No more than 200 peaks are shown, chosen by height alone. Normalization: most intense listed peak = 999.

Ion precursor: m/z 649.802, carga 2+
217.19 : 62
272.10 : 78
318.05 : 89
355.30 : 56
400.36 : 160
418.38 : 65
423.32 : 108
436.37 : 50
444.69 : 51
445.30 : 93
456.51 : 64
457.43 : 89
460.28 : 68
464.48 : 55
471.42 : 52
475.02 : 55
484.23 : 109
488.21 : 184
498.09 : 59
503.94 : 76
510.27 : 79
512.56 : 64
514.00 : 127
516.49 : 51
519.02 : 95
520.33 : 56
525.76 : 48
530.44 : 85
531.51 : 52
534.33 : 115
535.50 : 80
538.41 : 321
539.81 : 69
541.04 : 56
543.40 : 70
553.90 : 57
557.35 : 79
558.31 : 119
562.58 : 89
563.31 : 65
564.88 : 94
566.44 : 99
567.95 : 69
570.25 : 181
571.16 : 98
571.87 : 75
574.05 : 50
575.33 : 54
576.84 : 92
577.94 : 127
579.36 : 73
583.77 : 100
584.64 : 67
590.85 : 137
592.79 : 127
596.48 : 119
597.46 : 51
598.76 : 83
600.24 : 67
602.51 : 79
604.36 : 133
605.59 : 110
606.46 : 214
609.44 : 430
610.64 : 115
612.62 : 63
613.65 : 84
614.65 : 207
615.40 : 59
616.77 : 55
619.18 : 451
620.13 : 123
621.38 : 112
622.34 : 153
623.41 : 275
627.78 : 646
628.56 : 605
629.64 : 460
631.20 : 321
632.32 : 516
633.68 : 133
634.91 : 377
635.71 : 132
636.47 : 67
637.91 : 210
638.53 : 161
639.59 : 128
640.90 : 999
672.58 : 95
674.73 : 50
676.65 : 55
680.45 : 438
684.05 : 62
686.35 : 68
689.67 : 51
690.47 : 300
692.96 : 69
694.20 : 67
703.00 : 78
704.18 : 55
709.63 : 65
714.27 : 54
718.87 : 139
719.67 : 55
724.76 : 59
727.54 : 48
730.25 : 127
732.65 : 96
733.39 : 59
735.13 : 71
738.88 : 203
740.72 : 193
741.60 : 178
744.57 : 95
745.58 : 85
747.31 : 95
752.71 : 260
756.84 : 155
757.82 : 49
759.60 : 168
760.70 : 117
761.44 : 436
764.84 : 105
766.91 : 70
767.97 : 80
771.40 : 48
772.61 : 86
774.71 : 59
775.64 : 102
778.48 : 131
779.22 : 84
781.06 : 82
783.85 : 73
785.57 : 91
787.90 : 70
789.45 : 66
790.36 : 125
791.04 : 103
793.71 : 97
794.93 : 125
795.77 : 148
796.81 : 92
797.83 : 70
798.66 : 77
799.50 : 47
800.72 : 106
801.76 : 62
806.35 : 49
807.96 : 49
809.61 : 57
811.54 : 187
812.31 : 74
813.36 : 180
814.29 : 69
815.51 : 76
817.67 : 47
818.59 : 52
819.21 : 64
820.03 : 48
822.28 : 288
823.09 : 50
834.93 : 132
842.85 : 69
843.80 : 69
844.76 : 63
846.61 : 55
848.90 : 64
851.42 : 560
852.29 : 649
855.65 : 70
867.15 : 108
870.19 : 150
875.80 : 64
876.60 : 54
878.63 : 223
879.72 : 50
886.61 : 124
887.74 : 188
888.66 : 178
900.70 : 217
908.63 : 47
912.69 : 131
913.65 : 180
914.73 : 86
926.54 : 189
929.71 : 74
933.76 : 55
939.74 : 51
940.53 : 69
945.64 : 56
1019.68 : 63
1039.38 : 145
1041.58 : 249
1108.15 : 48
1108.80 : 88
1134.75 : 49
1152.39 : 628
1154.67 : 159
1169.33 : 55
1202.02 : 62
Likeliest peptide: [Carbamyl]-TLDDMAADYIK
Chance of being right: 90%
Calculated mass: 1297.5860 Da; Explained intensity: 16%; Bonds covered: 8 of 10; Residues the ladder does not order: Y9-K11
Marked peaks:
  355.30 b3-H2O
  423.32 y3
  460.28 a4
  488.21 b4
  538.41 y4
  609.44 y5
  610.64 y5 13C
  640.90 p-H2O^2
  680.45 y6
  690.47 b6
  761.44 b7
  811.54 y7
  926.54 y8
  1041.58 y9
  1154.67 y10

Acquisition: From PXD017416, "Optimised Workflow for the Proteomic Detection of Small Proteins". This sample is of Bacillus subtilis subsp. subtilis str. 168 origin. Conditions of this sample: strain: 168 trp+; material: cells; extract: Lys-C digest; method: LTQ Orbitrap Elite, CID. Fragmentation | CID. Fragment tolerance: 0.5 m/z.